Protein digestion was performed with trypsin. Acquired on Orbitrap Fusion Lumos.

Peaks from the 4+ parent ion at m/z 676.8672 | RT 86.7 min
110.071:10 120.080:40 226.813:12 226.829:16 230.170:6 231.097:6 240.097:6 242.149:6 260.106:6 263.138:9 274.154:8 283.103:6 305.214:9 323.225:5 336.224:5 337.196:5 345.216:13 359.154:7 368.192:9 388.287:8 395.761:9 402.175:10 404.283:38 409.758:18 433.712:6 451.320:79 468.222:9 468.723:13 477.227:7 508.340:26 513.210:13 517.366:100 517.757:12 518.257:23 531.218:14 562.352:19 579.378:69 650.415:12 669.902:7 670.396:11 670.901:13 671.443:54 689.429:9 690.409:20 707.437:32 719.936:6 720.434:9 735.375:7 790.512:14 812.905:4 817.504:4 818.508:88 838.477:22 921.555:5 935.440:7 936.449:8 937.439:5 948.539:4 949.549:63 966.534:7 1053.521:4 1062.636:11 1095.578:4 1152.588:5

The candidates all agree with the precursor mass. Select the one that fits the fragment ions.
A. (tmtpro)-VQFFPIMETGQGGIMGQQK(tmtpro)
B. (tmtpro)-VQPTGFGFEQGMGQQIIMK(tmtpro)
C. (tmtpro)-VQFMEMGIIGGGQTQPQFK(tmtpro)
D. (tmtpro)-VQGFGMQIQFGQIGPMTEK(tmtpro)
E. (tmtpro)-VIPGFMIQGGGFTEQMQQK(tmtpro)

Which one? E, (tmtpro)-VIPGFMIQGGGFTEQMQQK(tmtpro).

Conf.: 99%
Interpreted peaks:
mz,ion
120.080,imm F
231.097,int TE
242.149,int IQ
260.106,int QM
305.214,whole tag
359.154,int TEQ
404.283,b1
451.320,y1
517.366,b2
562.352,y2-17
579.378,y2
671.443,b4
689.429,y3-18
690.409,y3-17
707.437,y3
790.512,a5
812.905,y12-18(2+)
818.508,b5
838.477,y4
921.555,a6
949.549,b6
966.534,y5
1062.636,b7
1095.578,y6